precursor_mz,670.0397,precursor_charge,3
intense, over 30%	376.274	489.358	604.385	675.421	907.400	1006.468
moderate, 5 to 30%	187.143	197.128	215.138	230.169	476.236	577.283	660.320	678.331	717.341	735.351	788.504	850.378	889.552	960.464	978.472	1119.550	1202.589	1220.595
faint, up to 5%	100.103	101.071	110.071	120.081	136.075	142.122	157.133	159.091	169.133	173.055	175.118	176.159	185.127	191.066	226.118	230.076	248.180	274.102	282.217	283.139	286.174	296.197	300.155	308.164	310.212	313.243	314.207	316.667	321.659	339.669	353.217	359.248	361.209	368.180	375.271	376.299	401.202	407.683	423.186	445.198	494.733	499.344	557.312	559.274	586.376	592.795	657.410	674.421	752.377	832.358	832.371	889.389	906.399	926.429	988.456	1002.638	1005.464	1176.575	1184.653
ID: [TMT6plex]-MDTTGDGVITIADLK[TMT6plex]
Confidence: 99%
Elemental formula: C81[13C]8H152N18[15N]2O29S
Theoretical neutral mass: 2007.0964 Da
Precursor mass error: +0.4 ppm
Backbone bonds with an ion: 14 of 14
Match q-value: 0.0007
Fragment assignments: 157.13 is internal IA-CO, 173.06 is internal GD, 185.13 is internal IA, 187.14 is internal IT-CO, 197.13 is internal IT-H2O, 215.14 is internal IT, 230.08 is internal GDG, 230.17 is tag ion, 274.10 is internal TGD, 286.17 is internal TIA, 296.20 is internal VIT-H2O, 300.16 is internal IAD, 314.21 is internal VIT, 359.25 is y1-NH3, 361.21 is b1, 376.27 is y1, 401.20 is internal TIAD, 476.24 is b2, 489.36 is y2, 559.27 is b3-H2O, 577.28 is b3, 586.38 is y3-H2O, 604.39 is y3, 657.41 is y4-H2O, 660.32 is b4-H2O, 675.42 is y4, 678.33 is b4, 717.34 is b5-H2O, 735.35 is b5, 788.50 is y5, 832.37 is b6-H2O, 850.38 is b6, 889.39 is b7-H2O, 889.55 is y6, 907.40 is b7, 978.47 is a8, 988.46 is b8-H2O, 1002.64 is y7, 1006.47 is b8, 1119.55 is b9, 1202.59 is b10-H2O, 1220.60 is b10

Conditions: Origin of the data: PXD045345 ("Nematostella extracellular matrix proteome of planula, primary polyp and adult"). organism=Nematostella vectensis. Conditions of this sample: material: decellularized mesoglea (extracellular matrix). For digestion, trypsin was used. Data were collected on Q Exactive.